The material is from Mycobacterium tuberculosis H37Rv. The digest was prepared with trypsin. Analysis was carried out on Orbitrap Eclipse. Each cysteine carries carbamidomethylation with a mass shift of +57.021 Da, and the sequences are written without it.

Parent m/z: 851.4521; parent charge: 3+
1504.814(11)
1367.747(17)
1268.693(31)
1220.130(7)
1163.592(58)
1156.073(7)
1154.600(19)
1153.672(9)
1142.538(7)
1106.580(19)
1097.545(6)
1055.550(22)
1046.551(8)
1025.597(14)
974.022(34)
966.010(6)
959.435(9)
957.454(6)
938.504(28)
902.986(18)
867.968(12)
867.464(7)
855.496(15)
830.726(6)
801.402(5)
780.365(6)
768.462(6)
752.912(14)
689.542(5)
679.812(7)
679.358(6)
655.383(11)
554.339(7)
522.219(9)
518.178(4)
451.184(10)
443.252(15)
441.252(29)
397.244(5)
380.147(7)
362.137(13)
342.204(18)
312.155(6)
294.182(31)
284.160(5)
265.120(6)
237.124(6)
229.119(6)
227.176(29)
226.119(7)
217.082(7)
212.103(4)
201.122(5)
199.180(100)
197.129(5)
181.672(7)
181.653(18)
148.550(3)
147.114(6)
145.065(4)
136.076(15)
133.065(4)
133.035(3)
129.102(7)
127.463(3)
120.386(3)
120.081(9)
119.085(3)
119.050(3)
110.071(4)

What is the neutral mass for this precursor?
Evaluating 3 × (m/z − 1.00728) gives 2551.334 Da.

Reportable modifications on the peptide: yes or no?
No modification to report.

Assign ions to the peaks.
147.114 (y1 +K); 294.182 (y2 +F); 441.252 (y3 +F); 554.339 (y4 +L); 655.383 (y5 +T); 768.462 (y6 +L); 855.496 (y7 +S); 1025.597 (y9 +GL); 1153.672 (y10 +Q); 1268.693 (y11 +D); 1367.747 (y12 +V); 1504.814 (y13 +H); 752.912 (y13 2+); 867.464 (y15 2+ +TQ); 902.986 (y16 2+ +A); 938.504 (y17 2+ +A); 974.022 (y18 2+ +A); 1055.550 (y19 2+ +Y); 1163.592 (y21 2+ +DT); 1220.130 (y22 2+ +I); 227.176 (b2 +II); 342.204 (b3 +D); 443.252 (b4 +T); 129.102 (y1-H2O); 1046.551 (y19-H2O 2+); 1154.600 (y21-H2O 2+); 199.180 (a2); 201.122 (internal LS); 217.082 (internal DT); 229.119 (internal ID); 237.124 (internal TY-CO); 265.120 (internal TY); 362.137 (internal DTY-H2O); 380.147 (internal DTY); 451.184 (internal DTYA); 110.071 (H immonium); 120.081 (F immonium); 136.076 (Y immonium); 867.968 (y15 2+ isotope)

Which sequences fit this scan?
  IIDTYAAATQHVDQGLSLTLFFK (0.99)

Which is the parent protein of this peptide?
Ribonucleoside-diphosphate reductase subunit alpha (nrdE, P9WH75), residues 657 to 679.